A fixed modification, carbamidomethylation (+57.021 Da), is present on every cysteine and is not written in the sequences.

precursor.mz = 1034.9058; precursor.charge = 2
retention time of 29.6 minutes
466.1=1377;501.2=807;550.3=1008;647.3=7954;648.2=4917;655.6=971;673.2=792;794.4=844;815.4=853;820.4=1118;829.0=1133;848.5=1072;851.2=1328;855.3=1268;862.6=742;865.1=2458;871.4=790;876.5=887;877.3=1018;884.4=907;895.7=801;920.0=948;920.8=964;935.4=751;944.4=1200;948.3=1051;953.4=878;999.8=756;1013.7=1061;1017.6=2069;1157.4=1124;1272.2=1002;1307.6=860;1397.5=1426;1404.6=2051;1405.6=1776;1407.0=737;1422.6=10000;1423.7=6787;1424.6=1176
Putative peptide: EATLEECCAKDDPHACY (secure)
Elemental formula: C83H125N23O33S3
Precursor mass error: -0.1 ppm
Share of listed intensity explained: 50%
From protein: Albumin (ALB, P02769)
Position in protein: 377-393
Fragment matches: y4 (550.3) | y5 +P (647.3) | y7 +DD (877.3) | y14^2 (884.4) | b6 (673.2) | b11 (1307.6) | b12 +D (1422.6) | b14^2 +PH (829.0) | b16^2 +AC (944.4) | b7-H2O (815.4) | b12-H2O (1404.6) | b12 13C (1423.7)

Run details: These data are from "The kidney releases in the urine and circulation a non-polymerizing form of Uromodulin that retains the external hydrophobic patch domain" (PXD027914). Sampled organism(s): Homo sapiens. Recorded for this sample: method: Orbitrap Fusion Lumos, chymotrypsin digest, CID. The sample was digested using chymotrypsin. Which fragmentation method? CID. Fragments were measured at unit resolution, so match them within 0.5 m/z.